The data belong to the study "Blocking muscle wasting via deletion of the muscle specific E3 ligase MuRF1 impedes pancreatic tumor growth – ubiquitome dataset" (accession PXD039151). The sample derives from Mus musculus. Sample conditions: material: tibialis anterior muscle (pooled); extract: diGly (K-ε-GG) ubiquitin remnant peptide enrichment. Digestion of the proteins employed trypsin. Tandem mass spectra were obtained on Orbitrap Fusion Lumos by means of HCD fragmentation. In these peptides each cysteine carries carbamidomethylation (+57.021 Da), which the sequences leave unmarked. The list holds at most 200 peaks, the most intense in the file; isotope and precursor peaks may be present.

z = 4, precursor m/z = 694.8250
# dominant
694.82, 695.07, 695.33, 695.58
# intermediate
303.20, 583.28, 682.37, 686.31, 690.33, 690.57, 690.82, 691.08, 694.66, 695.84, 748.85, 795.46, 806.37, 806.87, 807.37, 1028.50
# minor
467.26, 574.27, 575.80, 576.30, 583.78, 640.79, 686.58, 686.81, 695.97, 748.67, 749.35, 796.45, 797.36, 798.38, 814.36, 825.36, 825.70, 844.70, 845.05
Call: LRQFHLHW[+31.9898]GSSDDHGSEHTVDGVK
How sure: about even, 40%
Observed mass: 2775.271 Da
Peak labels: 303.20 y3 | 1028.50 y10 | 583.28 y11²⁺ | 640.79 y12²⁺ | 682.37 b5 | 795.46 b6 | 575.80 b8²⁺ | 748.85 b12²⁺ | 806.37 b13²⁺ | 825.36 b21³⁺ | 574.27 y11-H2O²⁺ | 797.36 b13-H2O²⁺ | 690.33 parent-H2O⁴⁺ | 690.57 parent-NH3⁴⁺ | 694.82 parent⁴⁺ | 576.30 b8²⁺+i | 583.78 y11²⁺+i | 690.82 parent-NH3⁴⁺+i | 691.08 parent-NH3⁴⁺+2i | 695.07 parent⁴⁺+i | 749.35 b12²⁺+i | 806.87 b13²⁺+i | 807.37 b13²⁺+2i